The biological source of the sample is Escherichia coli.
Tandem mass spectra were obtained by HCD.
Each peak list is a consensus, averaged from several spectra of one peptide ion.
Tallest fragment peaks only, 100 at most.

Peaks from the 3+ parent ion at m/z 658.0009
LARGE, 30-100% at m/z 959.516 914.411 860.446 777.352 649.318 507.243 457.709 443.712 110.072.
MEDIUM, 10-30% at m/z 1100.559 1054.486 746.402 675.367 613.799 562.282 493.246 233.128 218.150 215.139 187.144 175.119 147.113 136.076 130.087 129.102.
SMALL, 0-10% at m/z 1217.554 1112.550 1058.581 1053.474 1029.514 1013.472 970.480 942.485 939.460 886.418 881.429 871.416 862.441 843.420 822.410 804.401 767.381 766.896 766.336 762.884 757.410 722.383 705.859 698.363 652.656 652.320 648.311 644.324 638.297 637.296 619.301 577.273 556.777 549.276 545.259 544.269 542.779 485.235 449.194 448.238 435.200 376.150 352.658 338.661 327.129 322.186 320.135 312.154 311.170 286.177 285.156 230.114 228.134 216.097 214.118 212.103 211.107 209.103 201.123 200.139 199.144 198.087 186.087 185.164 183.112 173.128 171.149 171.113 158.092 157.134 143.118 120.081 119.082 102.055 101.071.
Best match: Q(pyro)VTQHAEHVVNALNTEAK
Confidence in the match: 99%
Mods: cyclisation to pyroglutamate on Q1
Formula: C84H134N26O29
Calculated mass: 1970.9810 Da
Bond coverage: 15 of 17
From protein: L-arabinose isomerase (araA, P08202)
Protein positions: 26-43
Species: Escherichia coli
Peak identities: 457.709 (b8(2+)) | 110.072 (immonium H) | 860.446 (y8) | 914.411 (b8) | 507.243 (b9(2+)) | 959.516 (y9) | 649.318 (b12(2+)) | 777.352 (b7) | 129.102 (y1-H2O) | 613.799 (b11(2+)) | 218.150 (y2) | 147.113 (y1) | 562.282 (y5) | 746.402 (y7) | 675.367 (y6) | 130.087 (y1-NH3) | 886.418 (a8) | 577.273 (b5) | 648.311 (b6) | 556.777 (b10(2+)) | 766.896 (y14(2+)) | 448.238 (y4) | 102.055 (immonium E) | 101.071 (immonium Q) | 216.097 (internal NT) | 183.112 (a2) | 698.363 (y13(2+)) | 1058.581 (y10) | 200.139 (y2-H2O) | 549.276 (a5) | 1013.472 (b9) | 312.154 (b3) | 652.656 (precursor-NH3(3+) iso1) | 843.420 (y8-NH3) | 171.149 (internal VV-CO) | 230.114 (internal TQ) | 942.485 (y9-NH3) | 762.884 (b14(2+)) | 804.401 (b15-H2O(2+)) | 158.092 (internal NA-CO) | 201.123 (y2-NH3) | 1112.550 (b10) | 285.156 (internal VNA) | 705.859 (b13(2+)) | 186.087 (internal NA) | 652.320 (precursor-NH3(3+)) | 449.194 (b8-NH3(2+)) | 822.410 (y15-NH3(2+)) | 228.134 (internal LN) | 214.118 (internal VN) | 545.259 (y5-NH3) | 212.103 (internal TQ-H2O) | 198.087 (internal NT-H2O) | 209.103 (internal HA) | 211.107 (b2) | 199.144 (internal VV) | 544.269 (y5-H2O)